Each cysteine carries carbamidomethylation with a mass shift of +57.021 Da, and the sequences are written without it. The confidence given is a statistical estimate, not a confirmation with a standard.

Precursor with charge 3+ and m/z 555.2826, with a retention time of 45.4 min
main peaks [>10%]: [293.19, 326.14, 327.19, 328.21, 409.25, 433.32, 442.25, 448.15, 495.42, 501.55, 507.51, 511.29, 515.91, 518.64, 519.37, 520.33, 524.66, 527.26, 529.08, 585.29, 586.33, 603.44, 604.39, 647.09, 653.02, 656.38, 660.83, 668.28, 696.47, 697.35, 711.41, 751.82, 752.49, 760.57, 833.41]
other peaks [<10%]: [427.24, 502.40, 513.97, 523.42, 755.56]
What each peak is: 448.15 y3, 585.29 y4, 656.38 y5, 603.44 y10^2, 653.02 y11^2, 696.47 y12^2, 760.57 y13^2, 442.25 b5-NH3, 586.33 y4+i
ID: GSQSVVHEALAHLCR (99%)
Modified residues: only the fixed ones; Theoretical neutral mass: 1662.8260 Da; Precursor error: -0.0 ppm; Matched intensity: 37%; Bonds covered: 7 of 14; Protein match: Uncharacterized protein YMR209C (YMR209C, Q03648); Position in protein: 201-215; Measured neutral mass: 1662.826 Da; Order taken from the database: G1-S2, V6-L10, L13-R15

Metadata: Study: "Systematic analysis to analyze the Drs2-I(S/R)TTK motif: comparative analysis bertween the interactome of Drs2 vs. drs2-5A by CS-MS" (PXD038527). Sample organism: Saccharomyces cerevisiae. Conditions of this sample: material: cells; treatment: DSSO crosslinking 2.5 mM; extract: GFP-Trap pull-down. Enzyme used for proteolysis: trypsin. Fragmentation: CID; instrument: LTQ Orbitrap Velos. Fragment tolerance: 0.5 m/z.